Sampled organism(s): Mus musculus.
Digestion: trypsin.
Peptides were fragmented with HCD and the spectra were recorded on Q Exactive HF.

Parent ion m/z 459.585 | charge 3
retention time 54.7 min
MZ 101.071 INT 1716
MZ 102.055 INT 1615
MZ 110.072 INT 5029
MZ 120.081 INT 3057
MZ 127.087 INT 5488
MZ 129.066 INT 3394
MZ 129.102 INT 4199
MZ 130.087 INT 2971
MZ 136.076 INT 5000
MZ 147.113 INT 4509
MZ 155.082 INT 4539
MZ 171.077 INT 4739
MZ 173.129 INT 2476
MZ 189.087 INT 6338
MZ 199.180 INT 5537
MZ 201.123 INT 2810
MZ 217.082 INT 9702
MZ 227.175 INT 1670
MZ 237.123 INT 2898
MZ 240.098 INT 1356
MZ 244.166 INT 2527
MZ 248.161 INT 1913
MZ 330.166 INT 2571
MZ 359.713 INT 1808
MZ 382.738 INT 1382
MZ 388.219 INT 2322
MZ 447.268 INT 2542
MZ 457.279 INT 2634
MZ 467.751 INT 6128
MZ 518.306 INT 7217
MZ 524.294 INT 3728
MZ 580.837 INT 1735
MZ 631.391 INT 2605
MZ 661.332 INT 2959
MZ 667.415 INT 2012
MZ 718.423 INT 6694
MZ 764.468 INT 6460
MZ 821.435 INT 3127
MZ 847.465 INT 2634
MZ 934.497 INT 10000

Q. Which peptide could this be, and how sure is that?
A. TDLISESLASRGK
How sure: very strong

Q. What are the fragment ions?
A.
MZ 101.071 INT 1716 none
MZ 102.055 INT 1615 immonium E
MZ 110.072 INT 5029 none
MZ 120.081 INT 3057 none
MZ 127.087 INT 5488 none
MZ 129.066 INT 3394 none
MZ 129.102 INT 4199 y1-H2O
MZ 130.087 INT 2971 y1-NH3
MZ 136.076 INT 5000 none
MZ 147.113 INT 4509 y1
MZ 155.082 INT 4539 none
MZ 171.077 INT 4739 none
MZ 173.129 INT 2476 int(IS-CO)
MZ 189.087 INT 6338 a2
MZ 199.180 INT 5537 int(LI-CO)
MZ 201.123 INT 2810 int(IS)
MZ 217.082 INT 9702 b2
MZ 227.175 INT 1670 int(LI)
MZ 237.123 INT 2898 none
MZ 240.098 INT 1356 none
MZ 244.166 INT 2527 none
MZ 248.161 INT 1913 none
MZ 330.166 INT 2571 b3
MZ 359.713 INT 1808 y7++
MZ 382.738 INT 1382 none
MZ 388.219 INT 2322 none
MZ 447.268 INT 2542 y4
MZ 457.279 INT 2634 none
MZ 467.751 INT 6128 y9++
MZ 518.306 INT 7217 y5
MZ 524.294 INT 3728 y10++
MZ 580.837 INT 1735 y11++
MZ 631.391 INT 2605 y6
MZ 661.332 INT 2959 none
MZ 667.415 INT 2012 none
MZ 718.423 INT 6694 y7
MZ 764.468 INT 6460 none
MZ 821.435 INT 3127 none
MZ 847.465 INT 2634 y8
MZ 934.497 INT 10000 y9

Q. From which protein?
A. Laminin subunit alpha-1 (Lama1, P19137), residues 1937 to 1949.

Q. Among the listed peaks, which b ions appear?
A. b2 and b3.

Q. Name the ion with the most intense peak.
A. You are looking at y9 at m/z 934.497, which corresponds to the last 9 residues (SESLASRGK), charge 1+.

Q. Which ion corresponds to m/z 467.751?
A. Identity of m/z 467.751: y9++ - the last 9 residues (SESLASRGK), charge 2+.